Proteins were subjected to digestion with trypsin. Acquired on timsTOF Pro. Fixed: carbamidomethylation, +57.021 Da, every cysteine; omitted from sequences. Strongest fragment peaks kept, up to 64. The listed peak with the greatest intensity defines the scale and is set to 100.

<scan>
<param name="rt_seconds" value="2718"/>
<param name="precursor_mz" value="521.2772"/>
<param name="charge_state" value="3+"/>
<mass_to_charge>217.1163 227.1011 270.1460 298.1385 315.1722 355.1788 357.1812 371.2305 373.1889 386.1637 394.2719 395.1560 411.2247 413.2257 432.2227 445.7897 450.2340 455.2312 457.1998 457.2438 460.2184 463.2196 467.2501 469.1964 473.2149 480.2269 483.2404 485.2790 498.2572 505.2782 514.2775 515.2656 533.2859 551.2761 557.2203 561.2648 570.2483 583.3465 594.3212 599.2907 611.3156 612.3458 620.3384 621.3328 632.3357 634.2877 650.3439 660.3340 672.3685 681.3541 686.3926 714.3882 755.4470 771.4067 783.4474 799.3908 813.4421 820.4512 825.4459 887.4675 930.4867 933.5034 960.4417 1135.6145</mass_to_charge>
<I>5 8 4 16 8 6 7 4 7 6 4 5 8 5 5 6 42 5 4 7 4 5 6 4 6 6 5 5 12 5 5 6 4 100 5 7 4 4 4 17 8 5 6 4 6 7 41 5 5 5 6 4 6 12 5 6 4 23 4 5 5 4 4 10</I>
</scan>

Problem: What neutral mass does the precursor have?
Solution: Evaluating 3 × (m/z − 1.00728) gives 1560.810 Da.

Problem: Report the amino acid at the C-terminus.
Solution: Arginine, R.

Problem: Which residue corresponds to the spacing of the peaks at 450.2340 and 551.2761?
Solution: gap=101.0421; residue=threonine (T); residue mass=101.0477

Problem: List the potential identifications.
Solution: LSPEALMGLVTSSTR
Match probability: 0.99
Other candidates: none

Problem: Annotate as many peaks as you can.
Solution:
mz,ion
227.1011,int(PE)
298.1385,int(PEA)
371.2305,int(GLVT)
373.1889,int(ALMG)
411.2247,int(PEAL)
432.2227,y4-H2O
450.2340,y4
467.2501,y9-H2O++
498.2572,b5
551.2761,y5
632.3357,y6-H2O
650.3439,y6
681.3541,y13++
771.4067,a8
799.3908,b8
820.4512,y8
1135.6145,y11